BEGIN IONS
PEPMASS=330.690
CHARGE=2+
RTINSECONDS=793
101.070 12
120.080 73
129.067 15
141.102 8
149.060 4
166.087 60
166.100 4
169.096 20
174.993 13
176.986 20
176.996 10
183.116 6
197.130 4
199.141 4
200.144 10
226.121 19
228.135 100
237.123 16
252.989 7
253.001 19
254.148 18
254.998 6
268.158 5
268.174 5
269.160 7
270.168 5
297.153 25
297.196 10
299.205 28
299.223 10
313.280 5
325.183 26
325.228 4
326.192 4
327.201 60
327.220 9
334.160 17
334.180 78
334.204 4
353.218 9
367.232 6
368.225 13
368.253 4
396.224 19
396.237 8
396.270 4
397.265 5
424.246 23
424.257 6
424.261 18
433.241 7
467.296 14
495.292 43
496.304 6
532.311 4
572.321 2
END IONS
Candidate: GAVVPAF, 0.90
Chemical formula: C32H49N7O8 | Bonds covered: 5 of 6
Matched peaks:
| m/z | ion |
|---|---|
| 101.070 | a(2) |
| 120.080 | Imm-F |
| 129.067 | b(2) |
| 141.102 | PA-CO internal |
| 166.087 | y(1) |
| 169.096 | PA internal |
| 197.130 | VP internal |
| 228.135 | b(3) |
| 237.123 | y(2) |
| 327.201 | b(4) |
| 334.180 | y(3) |
| 367.232 | AVVP internal |
| 424.257 | b(5) |
| 433.241 | y(4) |
| 467.296 | a(6) |
| 495.292 | b(6) |
| 532.311 | y(5) |

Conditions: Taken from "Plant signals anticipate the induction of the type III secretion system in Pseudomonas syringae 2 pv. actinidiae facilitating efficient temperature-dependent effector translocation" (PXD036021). Species sampled: Pseudomonas syringae. Enzymatic digestion was performed using trypsin. What were the spectra measured on? TripleTOF 5600.